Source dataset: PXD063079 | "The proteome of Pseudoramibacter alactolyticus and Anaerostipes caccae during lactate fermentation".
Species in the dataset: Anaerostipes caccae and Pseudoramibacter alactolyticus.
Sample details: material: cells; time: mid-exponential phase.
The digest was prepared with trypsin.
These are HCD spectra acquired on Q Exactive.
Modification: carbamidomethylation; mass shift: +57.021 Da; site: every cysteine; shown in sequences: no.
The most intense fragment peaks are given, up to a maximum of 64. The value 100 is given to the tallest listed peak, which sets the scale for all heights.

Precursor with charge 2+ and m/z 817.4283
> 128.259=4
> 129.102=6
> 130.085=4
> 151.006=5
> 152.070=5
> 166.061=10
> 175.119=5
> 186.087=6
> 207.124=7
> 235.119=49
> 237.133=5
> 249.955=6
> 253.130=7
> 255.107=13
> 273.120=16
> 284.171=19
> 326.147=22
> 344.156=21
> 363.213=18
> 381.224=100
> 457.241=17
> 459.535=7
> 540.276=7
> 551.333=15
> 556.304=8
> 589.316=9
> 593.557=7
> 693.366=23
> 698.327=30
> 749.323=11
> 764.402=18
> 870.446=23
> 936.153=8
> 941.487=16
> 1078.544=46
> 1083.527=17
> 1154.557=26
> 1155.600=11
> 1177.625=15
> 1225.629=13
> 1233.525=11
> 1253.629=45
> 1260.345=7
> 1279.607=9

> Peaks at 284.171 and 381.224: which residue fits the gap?
Gap of 97.053 observed, consistent with residue mass 97.053 for proline (P).

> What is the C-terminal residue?
That is lysine (K).

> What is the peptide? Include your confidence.
ANSAIVHAGFDAVPHK
P(correct): 0.99

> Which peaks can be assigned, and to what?
| m/z | ion |
|---|---|
| 284.171 | y2+ |
| 381.224 | y3+ |
| 551.333 | y5+ |
| 870.446 | y8+ |
| 941.487 | y9+ |
| 1078.544 | y10+ |
| 1177.625 | y11+ |
| 589.316 | y11++ |
| 186.087 | b2+ |
| 273.120 | b3+ |
| 344.156 | b4+ |
| 457.241 | b5+ |
| 556.304 | b6+ |
| 693.366 | b7+ |
| 764.402 | b8+ |
| 1083.527 | b11+ |
| 1154.557 | b12+ |
| 1253.629 | b13+ |
| 129.102 | y1-H2O+ |
| 130.085 | y1-NH3+ |
| 363.213 | y3-H2O+ |
| 255.107 | b3-H2O+ |
| 326.147 | b4-H2O+ |
| 1225.629 | a13+ |
| 207.124 | int(PH-CO) |
| 235.119 | int(PH) |
| 237.133 | int(VH) |